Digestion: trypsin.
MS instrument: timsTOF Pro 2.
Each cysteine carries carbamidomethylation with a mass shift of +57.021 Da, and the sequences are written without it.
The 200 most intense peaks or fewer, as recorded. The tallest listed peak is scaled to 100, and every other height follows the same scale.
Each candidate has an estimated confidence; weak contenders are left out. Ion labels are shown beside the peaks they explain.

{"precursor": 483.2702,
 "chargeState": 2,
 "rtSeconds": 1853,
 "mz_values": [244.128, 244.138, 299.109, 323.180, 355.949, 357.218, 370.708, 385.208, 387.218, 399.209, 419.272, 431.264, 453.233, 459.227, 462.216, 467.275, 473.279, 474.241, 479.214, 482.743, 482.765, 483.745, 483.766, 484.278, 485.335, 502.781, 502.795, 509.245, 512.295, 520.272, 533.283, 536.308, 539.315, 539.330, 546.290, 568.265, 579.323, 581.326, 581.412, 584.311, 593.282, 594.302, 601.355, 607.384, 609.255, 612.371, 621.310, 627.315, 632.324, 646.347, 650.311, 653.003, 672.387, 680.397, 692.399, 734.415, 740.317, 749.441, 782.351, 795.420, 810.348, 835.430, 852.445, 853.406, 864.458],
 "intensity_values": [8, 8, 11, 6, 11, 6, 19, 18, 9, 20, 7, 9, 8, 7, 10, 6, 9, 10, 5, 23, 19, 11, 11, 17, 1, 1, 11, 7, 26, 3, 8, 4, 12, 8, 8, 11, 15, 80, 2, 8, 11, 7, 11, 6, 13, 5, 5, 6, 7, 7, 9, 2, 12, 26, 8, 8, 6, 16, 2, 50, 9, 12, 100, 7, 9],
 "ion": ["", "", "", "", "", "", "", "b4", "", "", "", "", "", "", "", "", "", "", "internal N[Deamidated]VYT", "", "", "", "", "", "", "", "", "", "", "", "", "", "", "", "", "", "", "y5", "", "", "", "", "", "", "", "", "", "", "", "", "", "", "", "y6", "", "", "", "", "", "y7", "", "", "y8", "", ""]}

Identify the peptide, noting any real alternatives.
- LGN[Deamidated]VYTIGK: 98%

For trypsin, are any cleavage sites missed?
None present.